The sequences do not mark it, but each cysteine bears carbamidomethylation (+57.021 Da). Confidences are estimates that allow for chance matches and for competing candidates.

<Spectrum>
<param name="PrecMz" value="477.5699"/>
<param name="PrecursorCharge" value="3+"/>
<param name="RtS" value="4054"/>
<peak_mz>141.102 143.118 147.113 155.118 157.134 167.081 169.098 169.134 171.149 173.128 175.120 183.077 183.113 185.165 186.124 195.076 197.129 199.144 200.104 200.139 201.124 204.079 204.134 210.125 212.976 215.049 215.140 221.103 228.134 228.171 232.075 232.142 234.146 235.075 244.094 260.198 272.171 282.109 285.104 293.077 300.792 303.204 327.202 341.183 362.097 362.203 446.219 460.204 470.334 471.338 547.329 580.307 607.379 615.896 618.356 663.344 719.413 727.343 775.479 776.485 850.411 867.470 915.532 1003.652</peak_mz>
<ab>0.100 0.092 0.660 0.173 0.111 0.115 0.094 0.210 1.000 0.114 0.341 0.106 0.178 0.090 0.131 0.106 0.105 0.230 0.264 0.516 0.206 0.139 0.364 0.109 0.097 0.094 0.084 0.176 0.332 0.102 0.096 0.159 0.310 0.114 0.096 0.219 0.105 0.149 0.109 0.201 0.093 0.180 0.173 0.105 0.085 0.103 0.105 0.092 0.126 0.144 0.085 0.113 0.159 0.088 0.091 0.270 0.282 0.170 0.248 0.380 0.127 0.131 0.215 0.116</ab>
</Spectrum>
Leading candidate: ACM[+15.9949]HPVTAMLVGK, probability 0.99
PTMs: oxidation on M3
Chemical formula: C60H103N17O17S3
Calculated monoisotopic mass: 1429.6880 Da
Error: -0.1 ppm
Share of listed intensity explained: 18%
Source protein: Leukotriene A-4 hydrolase (Lta4h, P30349)
Location: 594-606
Species: Rattus norvegicus
Precursor neutral mass: 1429.688 Da
Stretches of unproven order: A1-C2, M3-H4, P5-V6, T7-A8, M9-L10
Ion assignments: 147.113 y1, 186.124 y2-H2O, 204.079 a2, 204.134 y2, 232.075 b2, 303.204 y3, 547.329 y5, 719.413 y7, 915.532 y9

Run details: The origin of the sample is Rattus norvegicus. Experimental condition: strain: Sprague-Dawley; material: liver; treatment: disulfiram; dose: 100 mg/kg body weight; medium: standard diet; time: 12 weeks. Protease for the digest: trypsin. The measurements used Q Exactive as the mass spectrometer and HCD for fragmentation.